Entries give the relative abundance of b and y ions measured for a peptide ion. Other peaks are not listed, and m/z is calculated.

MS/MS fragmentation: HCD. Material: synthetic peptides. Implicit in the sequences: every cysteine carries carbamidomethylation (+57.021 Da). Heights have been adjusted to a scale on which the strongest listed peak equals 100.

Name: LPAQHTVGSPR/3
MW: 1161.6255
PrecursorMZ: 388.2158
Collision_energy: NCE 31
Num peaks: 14
175.119 17 y1
211.144 5 b2
272.172 11 y2
274.153 4 b5++
359.204 10 y3
377.204 43 y7++
416.225 96 y4
441.233 9 y8++
476.752 51 y9++
515.294 57 y5
525.278 100 y10++
616.341 62 y6
753.400 55 y7
881.459 10 y8

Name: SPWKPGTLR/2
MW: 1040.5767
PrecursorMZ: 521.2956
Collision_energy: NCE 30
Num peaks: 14
175.119 5 y1
185.092 13 b2
272.166 1 y5++
288.203 1 y2
336.214 3 y6++
371.171 15 b3
429.253 9 y7++
446.272 3 y4
477.780 18 y8++
499.266 6 b4
543.325 100 y5
596.319 3 b5
671.420 25 y6
857.499 20 y7

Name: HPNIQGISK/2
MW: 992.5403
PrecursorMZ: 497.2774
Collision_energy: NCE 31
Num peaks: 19
147.113 25 y1
234.145 69 y2
235.119 55 b2
295.656 3 b5++
324.167 7 b6++
347.229 4 y3
349.162 2 b3
404.250 21 y4
424.225 2 b8++
428.748 67 y8++
462.246 5 b4
532.309 12 y5
590.305 6 b5
645.393 19 y6
647.326 26 b6
759.436 34 y7
760.410 28 b7
847.442 9 b8
856.489 100 y8

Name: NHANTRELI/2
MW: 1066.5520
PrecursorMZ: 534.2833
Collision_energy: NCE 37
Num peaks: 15
132.102 5 y1
245.186 2 y2
252.109 50 b2
323.146 8 b3
347.673 1 b6++
412.194 6 b7++
477.262 15 y8++
530.330 3 y4
538.237 1 b5
631.377 10 y5
694.338 1 b6
745.420 38 y6
816.457 100 y7
823.381 1 b7
953.516 1 y8

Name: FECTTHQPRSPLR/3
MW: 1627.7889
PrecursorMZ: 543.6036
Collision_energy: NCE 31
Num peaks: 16
175.119 6 y1
277.118 14 b2
363.224 5 y6++
385.256 1 y3
427.254 5 y7++
437.149 3 b3
472.288 1 y4
495.783 10 y8++
546.307 15 y9++
596.831 32 y10++
676.846 100 y11++
725.442 1 y6
727.846 1 b12++
741.368 25 y12++
776.303 1 b6
904.362 1 b7

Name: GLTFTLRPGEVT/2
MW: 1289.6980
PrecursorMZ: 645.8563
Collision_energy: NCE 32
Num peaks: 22
120.066 15 y1
171.113 24 b2
219.134 11 y2
272.160 23 b3
348.177 1 y3
405.198 1 y4
419.229 2 b4
436.745 1 y8++
502.251 33 y5
520.277 4 b5
536.793 1 b10++
586.327 1 b11++
633.361 1 b6
658.352 32 y6
771.436 51 y7
789.462 44 b7
872.484 100 y8
943.536 1 b9
1019.552 61 y9
1072.579 27 b10
1120.600 34 y10
1171.647 5 b11

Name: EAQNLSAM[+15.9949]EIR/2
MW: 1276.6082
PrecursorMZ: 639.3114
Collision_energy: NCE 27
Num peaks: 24
175.119 11 y1
201.087 3 b2
288.203 8 y2
318.163 1 y5++
329.146 8 b3
361.679 1 y6++
417.246 7 y3
418.221 1 y7++
443.188 6 b4
475.242 1 y8++
539.271 13 y9++
556.273 10 b5
564.281 11 y4
574.790 1 y10++
635.318 29 y5
643.305 1 b6
714.342 1 b7
722.350 100 y6
835.434 23 y7
861.377 1 b8
949.477 32 y8
990.420 1 b9
1077.536 4 y9
1103.504 1 b10

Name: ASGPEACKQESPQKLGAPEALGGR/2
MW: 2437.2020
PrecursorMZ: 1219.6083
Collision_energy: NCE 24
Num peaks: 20
289.162 25 y3
473.283 38 y5
673.261 22 b7
699.378 100 y7
827.437 66 y9
940.521 40 y10
999.015 97 y19++
1058.457 77 b10
1112.063 34 y21++
1140.574 65 y22++
1145.489 57 b11
1184.090 23 y23++
1293.727 59 y13
1380.759 60 y14
1498.695 36 b14
1509.802 21 y15
1611.780 39 b15
1637.861 26 y16
1739.838 42 b17
1765.956 22 y17